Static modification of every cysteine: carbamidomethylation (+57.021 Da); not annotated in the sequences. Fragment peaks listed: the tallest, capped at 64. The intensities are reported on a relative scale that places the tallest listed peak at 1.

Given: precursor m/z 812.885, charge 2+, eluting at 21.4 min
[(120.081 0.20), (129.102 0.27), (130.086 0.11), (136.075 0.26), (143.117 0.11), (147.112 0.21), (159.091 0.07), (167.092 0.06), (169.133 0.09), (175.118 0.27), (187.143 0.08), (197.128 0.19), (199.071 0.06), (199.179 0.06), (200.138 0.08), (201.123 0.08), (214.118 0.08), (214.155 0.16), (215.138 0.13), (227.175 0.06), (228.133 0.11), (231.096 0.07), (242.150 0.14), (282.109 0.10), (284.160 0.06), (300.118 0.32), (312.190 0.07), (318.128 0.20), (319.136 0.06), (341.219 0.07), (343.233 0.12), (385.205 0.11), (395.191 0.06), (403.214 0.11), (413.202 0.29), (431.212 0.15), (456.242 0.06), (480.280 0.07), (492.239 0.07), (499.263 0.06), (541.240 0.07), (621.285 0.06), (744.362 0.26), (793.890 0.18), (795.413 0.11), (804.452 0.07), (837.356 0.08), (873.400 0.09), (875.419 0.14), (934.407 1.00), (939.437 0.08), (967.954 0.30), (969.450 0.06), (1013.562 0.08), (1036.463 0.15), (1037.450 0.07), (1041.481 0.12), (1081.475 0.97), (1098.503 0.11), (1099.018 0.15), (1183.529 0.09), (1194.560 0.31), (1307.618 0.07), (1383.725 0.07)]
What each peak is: {"immonium F": 120.081, "y(1)": 175.118, "internal-TL-CO": 187.143, "internal-TL-H2O": 197.128, "b(2)-H2O": 199.071, "internal-LI-CO": 199.179, "internal-TL": 215.138, "internal-LI": 227.175, "internal-ET": 231.096, "b(3)-H2O": 300.118, "b(3)": 318.128, "a(4)": 403.214, "b(4)-H2O": 413.202, "b(4)": 431.212, "y(4)": 492.239, "y(9)++": 541.240, "y(5)": 621.285, "y(7)": 837.356, "y(8)": 934.407, "y(9)": 1081.475, "y(10)": 1194.560}
Interpretation: ESTLIFPSEETSER [0.99]
Modified residues: none
Backbone bonds with an ion: 8 of 13
Neutral mass: 1623.755 Da
Order taken from the database: E1-T3, S8-E9, T11-E13

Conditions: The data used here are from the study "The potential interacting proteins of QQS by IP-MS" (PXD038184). Sampled organism(s): Arabidopsis thaliana. Sample details: material: anthers; time: flower stage 12-15; extract: immunoprecipitate. The protease here was trypsin. Data were collected with HCD fragmentation on LTQ.